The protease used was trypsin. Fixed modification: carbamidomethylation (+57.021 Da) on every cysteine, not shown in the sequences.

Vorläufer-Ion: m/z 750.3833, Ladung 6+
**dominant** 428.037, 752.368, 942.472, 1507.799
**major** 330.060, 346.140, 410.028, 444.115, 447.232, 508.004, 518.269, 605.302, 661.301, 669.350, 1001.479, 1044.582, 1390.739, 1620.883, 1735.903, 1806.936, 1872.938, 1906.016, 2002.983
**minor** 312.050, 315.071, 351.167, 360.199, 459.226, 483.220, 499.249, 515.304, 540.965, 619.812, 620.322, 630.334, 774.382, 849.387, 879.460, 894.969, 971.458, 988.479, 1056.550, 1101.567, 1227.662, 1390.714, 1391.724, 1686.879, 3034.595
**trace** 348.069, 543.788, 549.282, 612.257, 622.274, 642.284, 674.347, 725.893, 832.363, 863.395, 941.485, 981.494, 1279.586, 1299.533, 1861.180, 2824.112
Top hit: LLIDTFHHHLYPQAADEFSQVEVADIGLVHLSGVDDSRPR
ID confidence: 0.90
Modifications: none
Calculated monoisotopic mass: 4496.2513 Da
Mass error: +1.1 ppm
Explained intensity: 37%
Cleavages seen: 17 of 39
Measured neutral mass: 4496.256 Da
Residues the ladder does not order: L1-L10, P12-A14, E17-E22, S32-D35, S37-R40
What each peak is: 483.220 (int PQAAD); 515.304 (y4+); 540.965 (y15+++); 619.812 (y11++); 630.334 (y5+); 669.350 (y12++); 725.893 (y13++); 879.460 (b15++); 894.969 (y17-H2O++); 971.458 (y9-NH3+); 988.479 (y9+); 1101.567 (y10+); 1227.662 (b10+); 1390.714 (b11+); 1391.724 (b11+ M+1); 1507.799 (y14+); 1620.883 (y15+); 1686.879 (b14+); 1735.903 (y16+); 1806.936 (y17+); 1872.938 (b16+); 1906.016 (y18+)